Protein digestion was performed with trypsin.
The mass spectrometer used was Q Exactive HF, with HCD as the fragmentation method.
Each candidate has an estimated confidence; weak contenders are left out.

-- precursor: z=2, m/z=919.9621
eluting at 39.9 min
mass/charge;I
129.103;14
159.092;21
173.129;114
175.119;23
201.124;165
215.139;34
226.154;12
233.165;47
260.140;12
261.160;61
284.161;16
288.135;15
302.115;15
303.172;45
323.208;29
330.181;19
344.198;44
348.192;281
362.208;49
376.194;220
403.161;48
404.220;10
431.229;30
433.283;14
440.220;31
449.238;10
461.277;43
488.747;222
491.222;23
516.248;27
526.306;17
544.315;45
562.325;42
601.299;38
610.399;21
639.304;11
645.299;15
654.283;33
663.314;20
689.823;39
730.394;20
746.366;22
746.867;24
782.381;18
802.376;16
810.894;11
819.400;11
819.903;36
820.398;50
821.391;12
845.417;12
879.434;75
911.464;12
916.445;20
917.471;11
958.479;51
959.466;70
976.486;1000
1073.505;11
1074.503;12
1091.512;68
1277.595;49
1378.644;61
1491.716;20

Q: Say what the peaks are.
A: 175.119 -> y1, 376.194 -> y4, 491.222 -> y5, 654.283 -> y6, 782.381 -> y7, 879.434 -> y8, 440.220 -> y8^2+, 976.486 -> y9, 488.747 -> y9^2+, 1091.512 -> y10, 1277.595 -> y11, 639.304 -> y11^2+, 1378.644 -> y12, 689.823 -> y12^2+, 1491.716 -> y13, 746.366 -> y13^2+, 819.903 -> y14^2+, 201.124 -> b2, 348.192 -> b3, 461.277 -> b4, 562.325 -> b5, 958.479 -> y9-H2O, 959.466 -> y9-NH3, 1073.505 -> y10-H2O, 810.894 -> y14-H2O^2+, 330.181 -> b3-H2O, 544.315 -> b5-H2O, 730.394 -> b6-H2O, 845.417 -> b7-H2O, 173.129 -> a2, 433.283 -> a4, 215.139 -> LT internal, 226.154 -> PK internal, 233.165 -> IF-CO internal, 260.140 -> TW-CO internal, 261.160 -> IF internal, 288.135 -> TW internal, 302.115 -> WD internal, 323.208 -> PPK internal, 344.198 -> FLT-H2O internal, 362.208 -> FLT internal, 403.161 -> TWD internal, 516.248 -> LTWD internal, 601.299 -> PPKYD internal, 159.092 -> W immonium, 746.867 -> y13^2+ M+1, 820.398 -> y14^2+ M+1, 1074.503 -> y10-H2O M+1

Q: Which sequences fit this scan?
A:
#1 SIFLTWDPPKYDGGSR | 0.99

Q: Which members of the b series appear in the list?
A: b2, b3, b4 and b5.

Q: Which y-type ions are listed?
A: y1, y4, y5, y6, y7, y8, y9, y10, y11, y12, y13 and y14.

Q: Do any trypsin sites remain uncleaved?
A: Yes: after K10 (1 in all).